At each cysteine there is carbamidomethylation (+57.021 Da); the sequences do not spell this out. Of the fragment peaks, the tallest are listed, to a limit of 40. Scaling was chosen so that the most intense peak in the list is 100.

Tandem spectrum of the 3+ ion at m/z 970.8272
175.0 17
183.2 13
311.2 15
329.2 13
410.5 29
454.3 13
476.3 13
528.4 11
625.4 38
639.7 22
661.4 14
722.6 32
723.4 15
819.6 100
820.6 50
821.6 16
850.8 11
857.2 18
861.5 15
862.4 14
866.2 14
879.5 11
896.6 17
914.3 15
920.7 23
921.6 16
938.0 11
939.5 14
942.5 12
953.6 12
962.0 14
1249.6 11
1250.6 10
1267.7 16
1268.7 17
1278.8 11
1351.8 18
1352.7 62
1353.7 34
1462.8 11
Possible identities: {"EYVDQLGHPDIPELNAAQTPPPPGVGAK": "probable"}
Chemical formula: C130H200N34O42 | Theoretical neutral mass: 2909.4559 Da | Error: +1.3 ppm | Intensity explained: 46% | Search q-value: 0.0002 | Organism: Toxoplasma gondii | Observed mass: 2909.460 Da | Order taken from the database: E1-H8, P9-I11, P12-A16, A17-Q18, P23-K28
Peak assignments:
175.0 17 n/a
183.2 13 n/a
311.2 15 n/a
329.2 13 n/a
410.5 29 y9²⁺
454.3 13 n/a
476.3 13 n/a
528.4 11 y6
625.4 38 y7
639.7 22 n/a
661.4 14 n/a
722.6 32 y8
723.4 15 y8 isotope
819.6 100 y9
820.6 50 y9 isotope
821.6 16 n/a
850.8 11 n/a
857.2 18 n/a
861.5 15 n/a
862.4 14 n/a
866.2 14 n/a
879.5 11 n/a
896.6 17 b16²⁺
914.3 15 n/a
920.7 23 y10
921.6 16 y10 isotope
938.0 11 n/a
939.5 14 n/a
942.5 12 b8
953.6 12 n/a
962.0 14 n/a
1249.6 11 b11-H2O
1250.6 10 b11-H2O isotope
1267.7 16 b11
1268.7 17 n/a
1278.8 11 n/a
1351.8 18 n/a
1352.7 62 n/a
1353.7 34 n/a
1462.8 11 n/a

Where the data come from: In terms of species, the sample is from Toxoplasma gondii. Enzyme: trypsin. MS used: Orbitrap Eclipse. Fragment tolerance: 0.5 m/z.